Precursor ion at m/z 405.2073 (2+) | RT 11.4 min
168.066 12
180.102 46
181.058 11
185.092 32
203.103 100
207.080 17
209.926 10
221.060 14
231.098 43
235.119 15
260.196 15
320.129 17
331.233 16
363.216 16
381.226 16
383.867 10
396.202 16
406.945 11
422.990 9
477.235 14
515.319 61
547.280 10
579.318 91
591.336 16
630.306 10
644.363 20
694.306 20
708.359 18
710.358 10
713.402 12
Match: TETM(ox)AIK, probability 99%
PTMs: oxidation on M4; Chemical formula: C33H60N8O13S; Calculated monoisotopic mass: 808.4001 Da; Mass error: -0.0 ppm; Share of listed intensity explained: 56%; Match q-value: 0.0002; Source protein: 3-oxoacyl-[acyl-carrier-protein] synthase 2 (fabF, O67612); Protein positions: 315-321; Taxon: Aquifex aeolicus; Stretches of unproven order: T3-M4, I6-K7
Annotation: 203.103 a2; 579.318 y5; 515.319 y5-CH4SO; 231.098 b2; 644.363 y6-CH4SO; 708.359 y6; 320.129 TM(ox)A internal; 331.233 y3; 396.202 prec-H2O++; 260.196 y2

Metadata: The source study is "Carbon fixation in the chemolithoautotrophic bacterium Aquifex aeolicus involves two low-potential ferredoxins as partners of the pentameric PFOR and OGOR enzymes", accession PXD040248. Sample organism: Aquifex aeolicus. Recorded for this sample: strain: VF5; material: cells; medium: SME mineral medium with thiosulfate under H2/CO2; time: late exponential phase; extract: total protein extract (5% SDS), S-Trap digestion. Proteolytic enzyme: trypsin. The spectra come from Q Exactive, and fragmentation was by HCD.